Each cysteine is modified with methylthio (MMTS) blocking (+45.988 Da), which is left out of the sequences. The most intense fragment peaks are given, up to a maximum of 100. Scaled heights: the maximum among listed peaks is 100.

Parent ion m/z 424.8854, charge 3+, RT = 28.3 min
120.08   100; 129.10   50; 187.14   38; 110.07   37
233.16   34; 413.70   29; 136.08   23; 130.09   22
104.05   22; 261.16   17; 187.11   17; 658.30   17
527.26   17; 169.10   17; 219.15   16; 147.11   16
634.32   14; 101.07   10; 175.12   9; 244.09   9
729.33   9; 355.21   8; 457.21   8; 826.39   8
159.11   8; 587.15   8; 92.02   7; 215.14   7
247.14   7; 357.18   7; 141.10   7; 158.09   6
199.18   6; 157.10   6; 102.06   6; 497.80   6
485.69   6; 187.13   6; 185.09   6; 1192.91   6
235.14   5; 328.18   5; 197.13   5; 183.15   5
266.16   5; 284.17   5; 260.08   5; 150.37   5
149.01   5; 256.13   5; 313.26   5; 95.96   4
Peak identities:
  104.05 immonium M
  110.07 immonium H
  120.08 immonium F
  129.10 y1-H2O
  130.09 y1-NH3
  141.10 PA-CO internal
  147.11 y1
  157.10 SP-CO internal
  159.11 VS-CO internal
  169.10 PA internal
  185.09 SP internal
  187.11 VS internal
  219.15 FV-CO internal
  233.16 a2
  244.09 GDA internal
  247.14 FV internal
  256.13 SPA internal
  261.16 b2
  284.17 y2
  355.21 y3
  413.70 y8²⁺
  457.21 y9²⁺
  527.26 y5
  658.30 y6
  729.33 y7
  826.39 y8
Assignment: LFVSPAMGDAHK - 0.99
Chemical formula: C57H89N15O16S; Intensity explained: 70%; Protein match: Filamin-A (LOC103518042, A0A3Q0JBD9); Protein positions: 296-307; Species: Diaphorina citri; Precursor neutral mass: 1271.634 Da; Order taken from the database: L1-F2, G8-D9

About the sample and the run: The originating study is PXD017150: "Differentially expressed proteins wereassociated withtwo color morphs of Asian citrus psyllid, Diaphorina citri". The sample analysed here came from Diaphorina citri. The digest was prepared with trypsin. Spectrometer: Q Exactive.